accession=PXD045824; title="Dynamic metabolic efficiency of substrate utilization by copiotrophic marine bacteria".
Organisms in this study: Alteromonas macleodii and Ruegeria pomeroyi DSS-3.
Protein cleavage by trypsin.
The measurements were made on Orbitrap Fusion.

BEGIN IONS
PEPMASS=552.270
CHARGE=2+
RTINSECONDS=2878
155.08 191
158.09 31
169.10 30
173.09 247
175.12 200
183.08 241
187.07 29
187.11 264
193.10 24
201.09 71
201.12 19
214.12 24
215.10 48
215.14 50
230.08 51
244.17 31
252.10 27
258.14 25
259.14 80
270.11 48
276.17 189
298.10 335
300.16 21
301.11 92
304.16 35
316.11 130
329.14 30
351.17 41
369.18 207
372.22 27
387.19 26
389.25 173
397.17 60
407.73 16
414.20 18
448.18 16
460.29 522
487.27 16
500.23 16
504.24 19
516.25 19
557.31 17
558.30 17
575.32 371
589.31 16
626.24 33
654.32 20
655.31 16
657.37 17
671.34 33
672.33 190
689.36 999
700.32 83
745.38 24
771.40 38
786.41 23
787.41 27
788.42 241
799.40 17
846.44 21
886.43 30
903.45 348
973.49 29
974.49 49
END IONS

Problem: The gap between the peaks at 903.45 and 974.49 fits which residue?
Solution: The gap amounts to 71.04; the matching residue is alanine (A) at residue mass 71.04.

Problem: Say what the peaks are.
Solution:
175.12,y_1
276.17,y_2
389.25,y_3
460.29,y_4
575.32,y_5
689.36,y_6
788.42,y_7
903.45,y_8
974.49,y_9
201.09,b_2
316.11,b_3
158.09,y_1-NH3
259.14,y_2-NH3
372.22,y_3-NH3
557.31,y_5-H2O
671.34,y_6-H2O
672.33,y_6-NH3
771.40,y_7-NH3
886.43,y_8-NH3
183.08,b_2-H2O
298.10,b_3-H2O
397.17,b_4-H2O
626.24,b_6-H2O
173.09,a_2
187.07,internal AD
187.11,internal DV-CO
214.12,internal VN
215.10,internal DV
215.14,internal LT
230.08,internal ND
300.16,internal DAL
301.11,internal NDA
329.14,internal DVN
414.20,internal NDAL

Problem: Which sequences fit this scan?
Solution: EADVNDALTR, 99%
Probable second peptide in the scan: SGLTGLADNQK, charge 2, m/z 552.29; its peaks: b_3 258.14, y_4 504.24, y_7 745.38, y_8 846.44